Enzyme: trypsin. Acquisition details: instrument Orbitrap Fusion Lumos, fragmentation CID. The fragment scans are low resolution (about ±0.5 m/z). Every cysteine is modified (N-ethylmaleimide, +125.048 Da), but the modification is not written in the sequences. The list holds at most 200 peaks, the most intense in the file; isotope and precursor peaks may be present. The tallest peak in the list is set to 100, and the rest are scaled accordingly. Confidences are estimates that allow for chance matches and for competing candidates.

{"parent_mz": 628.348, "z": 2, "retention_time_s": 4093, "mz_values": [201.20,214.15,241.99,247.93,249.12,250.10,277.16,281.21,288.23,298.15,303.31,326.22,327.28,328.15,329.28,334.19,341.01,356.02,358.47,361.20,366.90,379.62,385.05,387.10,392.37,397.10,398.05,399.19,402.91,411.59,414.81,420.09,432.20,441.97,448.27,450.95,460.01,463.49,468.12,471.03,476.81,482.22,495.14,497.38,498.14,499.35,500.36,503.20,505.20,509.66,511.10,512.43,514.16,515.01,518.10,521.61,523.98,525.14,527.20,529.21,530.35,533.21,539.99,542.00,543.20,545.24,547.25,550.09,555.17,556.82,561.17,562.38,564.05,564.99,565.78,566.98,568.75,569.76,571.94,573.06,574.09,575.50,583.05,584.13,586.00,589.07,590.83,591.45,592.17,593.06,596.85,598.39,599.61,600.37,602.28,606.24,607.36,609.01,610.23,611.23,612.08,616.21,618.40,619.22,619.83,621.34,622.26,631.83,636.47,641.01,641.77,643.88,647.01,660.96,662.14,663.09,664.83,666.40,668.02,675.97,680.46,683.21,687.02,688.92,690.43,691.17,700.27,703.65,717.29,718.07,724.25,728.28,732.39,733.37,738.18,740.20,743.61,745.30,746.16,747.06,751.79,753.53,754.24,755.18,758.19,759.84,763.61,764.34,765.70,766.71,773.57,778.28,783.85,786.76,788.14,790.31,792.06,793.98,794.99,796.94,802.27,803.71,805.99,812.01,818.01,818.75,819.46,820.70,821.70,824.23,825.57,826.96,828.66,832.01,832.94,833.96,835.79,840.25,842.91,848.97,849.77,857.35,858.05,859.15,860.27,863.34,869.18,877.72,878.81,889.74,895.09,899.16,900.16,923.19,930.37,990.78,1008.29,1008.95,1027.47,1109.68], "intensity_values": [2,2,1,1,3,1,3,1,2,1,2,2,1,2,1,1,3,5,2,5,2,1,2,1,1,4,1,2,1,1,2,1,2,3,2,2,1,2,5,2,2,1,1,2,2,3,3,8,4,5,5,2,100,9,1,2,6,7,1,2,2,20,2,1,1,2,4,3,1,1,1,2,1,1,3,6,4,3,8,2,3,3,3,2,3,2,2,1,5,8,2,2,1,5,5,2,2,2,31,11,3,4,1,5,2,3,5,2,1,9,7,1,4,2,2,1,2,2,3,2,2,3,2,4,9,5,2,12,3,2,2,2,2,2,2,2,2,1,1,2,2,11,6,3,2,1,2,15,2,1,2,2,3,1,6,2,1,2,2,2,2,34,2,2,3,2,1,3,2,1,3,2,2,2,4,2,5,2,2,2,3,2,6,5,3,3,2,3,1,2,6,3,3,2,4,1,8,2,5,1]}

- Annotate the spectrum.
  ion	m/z
y7	788.14
y10²⁺	514.16
b4	397.10
b5	468.12
b6	566.98
b10	1008.29
b4 isotope	398.05

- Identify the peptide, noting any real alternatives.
  DLPAAVQEAITK (95%)

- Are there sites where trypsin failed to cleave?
  No, none.